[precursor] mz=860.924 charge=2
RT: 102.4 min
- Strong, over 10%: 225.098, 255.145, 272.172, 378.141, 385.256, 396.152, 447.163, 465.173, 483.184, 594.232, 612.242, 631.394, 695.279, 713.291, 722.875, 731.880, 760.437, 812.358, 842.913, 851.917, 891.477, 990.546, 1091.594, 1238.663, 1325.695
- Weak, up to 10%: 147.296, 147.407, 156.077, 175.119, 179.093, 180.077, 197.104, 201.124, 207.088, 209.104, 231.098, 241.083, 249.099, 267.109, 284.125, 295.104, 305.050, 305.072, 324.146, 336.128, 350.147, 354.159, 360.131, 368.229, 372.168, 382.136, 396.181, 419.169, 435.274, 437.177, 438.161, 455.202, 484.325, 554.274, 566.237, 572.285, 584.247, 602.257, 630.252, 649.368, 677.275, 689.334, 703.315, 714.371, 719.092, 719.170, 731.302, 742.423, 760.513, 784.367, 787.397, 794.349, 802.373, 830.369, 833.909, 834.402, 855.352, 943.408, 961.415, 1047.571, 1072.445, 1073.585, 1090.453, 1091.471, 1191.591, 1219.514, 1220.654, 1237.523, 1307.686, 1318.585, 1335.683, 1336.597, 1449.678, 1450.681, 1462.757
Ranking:
- EEHSFTVMEFVLPR, 0.99
Modified residues: none
Theoretical neutral mass: 1719.8290 Da
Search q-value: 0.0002
Observed mass: 1719.833 Da
Peak labels: 1325.695 = y11+ | 1091.594 = y9+ | 1238.663 = y10+ | 891.477 = y7+ | 396.152 = b3+ | 990.546 = y8+ | 378.141 = b3-H2O+ | 272.172 = y2+ | 851.917 = p-H2O++ | 722.875 = y12-H2O++ | 731.880 = y12++ | 465.173 = b4-H2O+ | 631.394 = y5+ | 225.098 = HS internal | 760.437 = y6+ | 483.184 = b4+ | 385.256 = y3+ | 612.242 = b5-H2O+ | 713.291 = b6-H2O+ | 812.358 = b7-H2O+ | 255.145 = y2-NH3+ | 175.119 = y1+ | 630.252 = b5+ | 484.325 = y4+ | 731.302 = b6+ | 267.109 = EH internal | 1307.686 = y11-H2O+ | 1090.453 = b9+ | 830.369 = b7+ | 602.257 = a5+ | 1462.757 = y12+ | 1237.523 = b10+ | 1072.445 = b9-H2O+ | 1219.514 = b10-H2O+ | 1336.597 = b11+ | 961.415 = b8+ | 787.397 = y13-H2O++ | 249.099 = EH-H2O internal | 372.168 = HSF internal | 231.098 = a2+ | 368.229 = y3-NH3+ | 1073.585 = y9-H2O+ | 1318.585 = b11-H2O+ | 943.408 = b8-H2O+ | 354.159 = HSF-H2O internal | 1450.681 = b12+ 13C | 1220.654 = y10-H2O+ | 207.088 = HS-H2O internal | 742.423 = y6-H2O+ | 241.083 = b2-H2O+ | 201.124 = TV internal | 802.373 = a7+ | 197.104 = HS-CO internal | 1449.678 = b12+

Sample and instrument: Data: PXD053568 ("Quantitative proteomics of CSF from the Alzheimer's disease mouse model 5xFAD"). The sample under study is from Mus musculus. Conditions of this sample: material: cerebrospinal fluid. Proteolysis was carried out with trypsin. The peptide ions were fragmented by HCD; the mass spectrometer was Q Exactive HF.